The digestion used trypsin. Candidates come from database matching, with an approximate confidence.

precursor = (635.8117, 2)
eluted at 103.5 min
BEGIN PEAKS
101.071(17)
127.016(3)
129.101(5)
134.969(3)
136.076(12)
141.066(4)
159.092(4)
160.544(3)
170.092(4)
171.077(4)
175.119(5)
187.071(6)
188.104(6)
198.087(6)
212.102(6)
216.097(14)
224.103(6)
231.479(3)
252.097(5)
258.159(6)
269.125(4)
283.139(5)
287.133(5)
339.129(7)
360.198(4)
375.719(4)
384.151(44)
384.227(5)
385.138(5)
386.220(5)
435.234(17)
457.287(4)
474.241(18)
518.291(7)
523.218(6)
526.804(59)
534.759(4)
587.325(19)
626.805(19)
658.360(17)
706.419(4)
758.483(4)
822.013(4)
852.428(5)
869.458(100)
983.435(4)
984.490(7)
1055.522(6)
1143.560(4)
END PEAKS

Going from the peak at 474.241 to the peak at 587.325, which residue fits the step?
Taking the difference yields 113.084, in agreement with leucine or isoleucine (L/I), residue mass 113.084.

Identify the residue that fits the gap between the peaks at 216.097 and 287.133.
The residue mass of alanine (A) is 71.037, which matches the gap of 71.036.

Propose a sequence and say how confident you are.
QSADPNAINNAR (high)

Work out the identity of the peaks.
y1 at 175.119; y3 at 360.198; y4 at 474.241; y5 at 587.325; y6 at 658.360; y8 at 869.458; y8++ at 435.234; y9 at 984.490; y10 at 1055.522; b2 at 216.097; b3 at 287.133; y8-NH3 at 852.428; b2-H2O at 198.087; b3-H2O at 269.125; b4-H2O at 384.151; b4-NH3 at 385.138; a1 at 101.071; a2 at 188.104; p-H2O++ at 626.805; internal AD at 187.071; internal PN at 212.102; internal PNA at 283.139